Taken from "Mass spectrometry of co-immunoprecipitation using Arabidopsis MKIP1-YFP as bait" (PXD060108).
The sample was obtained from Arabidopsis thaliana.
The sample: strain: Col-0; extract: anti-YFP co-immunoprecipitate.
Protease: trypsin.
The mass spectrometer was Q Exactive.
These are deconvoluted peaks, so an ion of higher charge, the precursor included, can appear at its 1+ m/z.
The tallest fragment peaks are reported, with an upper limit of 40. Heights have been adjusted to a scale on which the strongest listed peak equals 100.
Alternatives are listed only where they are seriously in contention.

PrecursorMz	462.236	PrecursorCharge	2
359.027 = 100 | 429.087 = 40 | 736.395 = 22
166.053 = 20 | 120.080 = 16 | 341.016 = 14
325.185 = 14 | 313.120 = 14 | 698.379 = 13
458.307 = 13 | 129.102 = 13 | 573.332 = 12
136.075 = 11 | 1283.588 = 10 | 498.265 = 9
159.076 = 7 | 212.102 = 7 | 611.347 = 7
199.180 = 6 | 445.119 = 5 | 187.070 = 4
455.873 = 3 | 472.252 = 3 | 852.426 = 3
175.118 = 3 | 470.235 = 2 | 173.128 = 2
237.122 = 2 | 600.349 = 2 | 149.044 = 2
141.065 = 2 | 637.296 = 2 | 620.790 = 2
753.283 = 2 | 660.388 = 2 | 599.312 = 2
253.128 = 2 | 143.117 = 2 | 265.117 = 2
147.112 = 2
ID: ASKPNLFM[+15.9949]
Match probability: 99%
Matched intensity: 20%
Measured neutral mass: 922.457 Da
Peak annotations:
| m/z | ion |
|---|---|
| 166.053 | y1 |
| 120.080 | Imm-F |
| 313.120 | y2 |
| 498.265 | b5 |
| 159.076 | b2 |
| 611.347 | b6 |
| 852.426 | y7 |
| 141.065 | b2-H2O |
| 637.296 | y5 |